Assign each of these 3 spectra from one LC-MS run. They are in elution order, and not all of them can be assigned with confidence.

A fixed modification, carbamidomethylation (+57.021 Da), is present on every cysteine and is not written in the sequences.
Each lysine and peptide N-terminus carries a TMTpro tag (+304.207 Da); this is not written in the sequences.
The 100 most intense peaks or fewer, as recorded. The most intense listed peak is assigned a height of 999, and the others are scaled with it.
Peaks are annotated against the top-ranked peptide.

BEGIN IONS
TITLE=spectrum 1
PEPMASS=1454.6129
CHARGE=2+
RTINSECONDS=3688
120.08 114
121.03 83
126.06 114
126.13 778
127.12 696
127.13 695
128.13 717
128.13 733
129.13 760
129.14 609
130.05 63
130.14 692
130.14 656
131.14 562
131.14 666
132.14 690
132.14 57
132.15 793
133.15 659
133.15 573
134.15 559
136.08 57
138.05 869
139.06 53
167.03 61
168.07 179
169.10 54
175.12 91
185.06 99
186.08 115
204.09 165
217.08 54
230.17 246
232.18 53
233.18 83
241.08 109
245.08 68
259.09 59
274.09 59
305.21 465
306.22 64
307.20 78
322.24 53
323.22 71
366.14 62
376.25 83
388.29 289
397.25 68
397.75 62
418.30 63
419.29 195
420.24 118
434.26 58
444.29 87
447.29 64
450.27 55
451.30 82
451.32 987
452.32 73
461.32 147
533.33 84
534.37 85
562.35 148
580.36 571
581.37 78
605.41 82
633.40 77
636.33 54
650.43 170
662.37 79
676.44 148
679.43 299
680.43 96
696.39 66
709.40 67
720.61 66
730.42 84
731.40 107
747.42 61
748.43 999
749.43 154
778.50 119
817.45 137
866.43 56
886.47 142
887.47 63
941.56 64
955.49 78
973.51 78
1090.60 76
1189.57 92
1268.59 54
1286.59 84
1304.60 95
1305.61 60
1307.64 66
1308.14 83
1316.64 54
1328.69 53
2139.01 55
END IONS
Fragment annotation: y(1) +K (451.32); y(2) +E (580.36); y(3) +V (679.43); y(4) +V (778.50); y(5) +Y (941.56); y(8) +EEE (1328.69); b(1) +R (461.32); b(3) +TA (633.40); b(4) +D (748.43); y(2)-18 (562.35); b(4)-18 (730.42); b(4)-17 (731.40); b(5)-98 (817.45); a(2) (534.37); a(3) (605.41); Y immonium (136.08); tag ion (305.21); reporter ion (126.13); reporter ion (127.12); reporter ion (127.13); reporter ion (128.13); reporter ion (128.13); reporter ion (129.13); reporter ion (129.14); reporter ion (130.14); reporter ion (130.14); reporter ion (131.14); reporter ion (131.14); reporter ion (132.14); reporter ion (132.14); reporter ion (132.15); reporter ion (133.15); reporter ion (133.15); reporter ion (134.15); tag ion 13C (306.22); y(1) 13C (452.32); y(2) 13C (581.37); y(3) 13C (680.43); b(4) 13C (749.43)
Interpretation: RTADS(+79.97)S(+79.97)S(+79.97)SEDEEEYVVEK [25%]; alternatively RTADS(+79.97)S(+79.97)SS(+79.97)EDEEEYVVEK [25%]; alternatively RTADS(+79.97)SS(+79.97)S(+79.97)EDEEEYVVEK [25%]; alternatively RTADSS(+79.97)S(+79.97)S(+79.97)EDEEEYVVEK [20%]

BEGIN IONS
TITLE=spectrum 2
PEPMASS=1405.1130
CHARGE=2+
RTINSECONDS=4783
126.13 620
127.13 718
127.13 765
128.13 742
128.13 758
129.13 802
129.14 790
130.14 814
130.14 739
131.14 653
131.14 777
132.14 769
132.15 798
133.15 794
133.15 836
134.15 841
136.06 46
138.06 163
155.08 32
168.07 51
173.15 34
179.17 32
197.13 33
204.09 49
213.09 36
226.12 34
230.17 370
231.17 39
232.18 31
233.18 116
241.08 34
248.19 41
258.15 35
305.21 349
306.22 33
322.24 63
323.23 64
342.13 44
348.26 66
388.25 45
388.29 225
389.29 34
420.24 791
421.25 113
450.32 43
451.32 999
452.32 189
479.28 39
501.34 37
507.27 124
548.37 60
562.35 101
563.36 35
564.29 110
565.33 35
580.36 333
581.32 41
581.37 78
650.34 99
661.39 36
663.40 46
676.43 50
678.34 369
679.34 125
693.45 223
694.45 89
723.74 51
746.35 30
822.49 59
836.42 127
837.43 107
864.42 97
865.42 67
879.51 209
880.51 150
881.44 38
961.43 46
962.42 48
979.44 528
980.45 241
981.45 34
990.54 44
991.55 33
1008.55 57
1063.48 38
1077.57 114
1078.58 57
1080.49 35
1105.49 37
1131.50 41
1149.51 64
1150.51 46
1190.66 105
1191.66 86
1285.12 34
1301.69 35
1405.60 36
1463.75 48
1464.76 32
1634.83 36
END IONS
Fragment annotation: y(1) +K (451.32); y(2) +E (580.36); y(3) +L (693.45); y(4) +E (822.49); y(5) +G (879.51); y(6) +E (1008.55); b(1) +D (420.24); b(2) +S (507.27); b(3) +G (564.29); b(4) +N (678.34); b(5) +W (864.42); b(6) +D (979.44); b(7) +T (1080.49); y(2)-18 (562.35); y(6)-18 (990.54); y(7)-98 (1077.57); y(8)-98 (1190.66); y(11)-98 (1463.75); b(6)-18 (961.43); b(6)-17 (962.42); b(7)-17 (1063.48); b(8)-98 (1149.51); a(2) (479.28); a(4) (650.34); a(5) (836.42); tag ion (305.21); reporter ion (126.13); reporter ion (127.13); reporter ion (127.13); reporter ion (128.13); reporter ion (128.13); reporter ion (129.13); reporter ion (129.14); reporter ion (130.14); reporter ion (130.14); reporter ion (131.14); reporter ion (131.14); reporter ion (132.14); reporter ion (132.15); reporter ion (133.15); reporter ion (133.15); reporter ion (134.15); tag ion 13C (306.22); b(1) 13C (421.25); y(1) 13C (452.32); y(2)-18 13C (563.36); y(2) 13C (581.37); b(4) 13C (679.34); y(3) 13C (694.45); a(5) 13C (837.43); b(5) 13C (865.42); y(5) 13C (880.51); b(6) 13C (980.45); b(6) 13C2 (981.45); y(6)-18 13C (991.55); y(7)-98 13C (1078.58); b(8)-98 13C (1150.51); y(8)-98 13C (1191.66); y(11)-98 13C (1464.76)
Interpretation: DSGNWDTS(+79.97)GSELS(+79.97)EGELEK picked at isotope +1 [75%]; alternatively DSGNWDTS(+79.97)GS(+79.97)ELSEGELEK picked at isotope +1 [20%]

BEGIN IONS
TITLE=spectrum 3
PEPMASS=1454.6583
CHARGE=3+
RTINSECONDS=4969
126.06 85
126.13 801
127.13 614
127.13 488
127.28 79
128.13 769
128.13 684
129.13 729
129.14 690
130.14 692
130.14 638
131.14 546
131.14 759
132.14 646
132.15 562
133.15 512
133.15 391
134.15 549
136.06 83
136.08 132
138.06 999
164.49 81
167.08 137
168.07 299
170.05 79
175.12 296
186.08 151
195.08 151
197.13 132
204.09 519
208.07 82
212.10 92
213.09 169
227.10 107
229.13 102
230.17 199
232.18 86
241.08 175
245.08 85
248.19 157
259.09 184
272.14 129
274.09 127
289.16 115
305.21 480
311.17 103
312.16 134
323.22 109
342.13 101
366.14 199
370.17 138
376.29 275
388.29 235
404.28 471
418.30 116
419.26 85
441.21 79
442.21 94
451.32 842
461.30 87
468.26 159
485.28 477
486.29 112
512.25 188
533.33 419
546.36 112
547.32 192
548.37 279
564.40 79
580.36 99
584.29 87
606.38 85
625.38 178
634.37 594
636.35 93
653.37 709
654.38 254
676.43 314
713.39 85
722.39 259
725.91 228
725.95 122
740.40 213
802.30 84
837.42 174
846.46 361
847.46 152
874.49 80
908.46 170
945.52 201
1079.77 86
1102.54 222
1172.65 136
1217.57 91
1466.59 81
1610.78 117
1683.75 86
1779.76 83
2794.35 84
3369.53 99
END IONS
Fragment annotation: y(1) +R (175.12); y(2) +N (289.16); y(4) +PV (485.28); y(6) +PA (653.37); b(1) +V (404.28); b(2) +E (533.33); b(3) +T (634.37); b(5) +PD (846.46); b(6) +V (945.52); b(8) +NL (1172.65); y(2)-17 (272.14); y(4)-17 (468.26); y(6)-17 (636.35); y(7)-98 (722.39); y(8)-98 (837.42); y(9)-98 (908.46); y(11)-98 (1102.54); a(1) (376.29); a(3) (606.38); int PVN (311.17); int PDV (312.16); tag ion (305.21); reporter ion (126.13); reporter ion (127.13); reporter ion (127.13); reporter ion (128.13); reporter ion (128.13); reporter ion (129.13); reporter ion (129.14); reporter ion (130.14); reporter ion (130.14); reporter ion (131.14); reporter ion (131.14); reporter ion (132.14); reporter ion (132.15); reporter ion (133.15); reporter ion (133.15); reporter ion (134.15); y(4) 13C (486.29); y(6) 13C (654.38); b(5) 13C (847.46)
Interpretation: VETPDVNLDQEEEIQMETDEGQGGVNGHADS(+79.97)PAPVNR picked at isotope +1 [90%]

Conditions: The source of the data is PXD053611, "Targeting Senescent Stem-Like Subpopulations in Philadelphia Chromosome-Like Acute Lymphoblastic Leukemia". Sample origin: Mus musculus. Conditions of this sample: run type: fraction series; material: leukemia cells from xenograft; health: CRLF2-rearranged Ph-like B-cell acute lymphoblastic leukemia; treatment: ruxolitinib in vivo; extract: TiO2 phosphopeptide enrichment; mixed channels: ruxolitinib 0, 3, 7, 28, 56 days in two xenograft models; fraction: 6. Protease used: trypsin. Note that the data were acquired on Q Exactive HF with HCD fragmentation.